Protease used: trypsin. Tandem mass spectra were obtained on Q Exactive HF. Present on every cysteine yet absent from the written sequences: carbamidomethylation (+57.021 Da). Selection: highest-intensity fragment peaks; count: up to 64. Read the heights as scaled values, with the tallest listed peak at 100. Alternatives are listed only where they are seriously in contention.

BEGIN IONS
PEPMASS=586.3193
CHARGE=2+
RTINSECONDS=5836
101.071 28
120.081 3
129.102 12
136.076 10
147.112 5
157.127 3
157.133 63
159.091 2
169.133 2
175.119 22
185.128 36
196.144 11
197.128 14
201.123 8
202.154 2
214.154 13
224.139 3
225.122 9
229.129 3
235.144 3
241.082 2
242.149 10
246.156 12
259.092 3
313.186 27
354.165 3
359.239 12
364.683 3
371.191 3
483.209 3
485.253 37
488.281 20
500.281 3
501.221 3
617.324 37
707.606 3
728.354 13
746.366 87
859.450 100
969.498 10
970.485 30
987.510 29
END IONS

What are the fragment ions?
{"175.119": "y1 +R", "246.156": "y2 +A", "359.239": "y3 +L", "488.281": "y4 +E", "617.324": "y5 +E", "746.366": "y6 +E", "859.450": "y7 +I", "987.510": "y8 +Q", "185.128": "b2 +AL", "313.186": "b3 +Q", "229.129": "y2-NH3", "728.354": "y6-H2O", "364.683": "y6-H2O 2+", "969.498": "y8-H2O", "970.485": "y8-NH3", "485.253": "y8-H2O 2+", "157.133": "a2", "214.154": "int LQ-CO", "241.082": "int EE-H2O", "242.149": "int LQ", "259.092": "int EE", "371.191": "int QIE", "501.221": "int IEEE", "101.071": "imm. Q"}

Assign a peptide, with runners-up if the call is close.
ALQIEEELAR (99%)

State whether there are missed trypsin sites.
Missed sites: 0.

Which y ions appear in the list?
y1, y2, y3, y4, y5, y6, y7 and y8.

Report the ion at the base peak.
It is y7 at m/z 859.450: the last 7 residues (IEEELAR), charge 1+.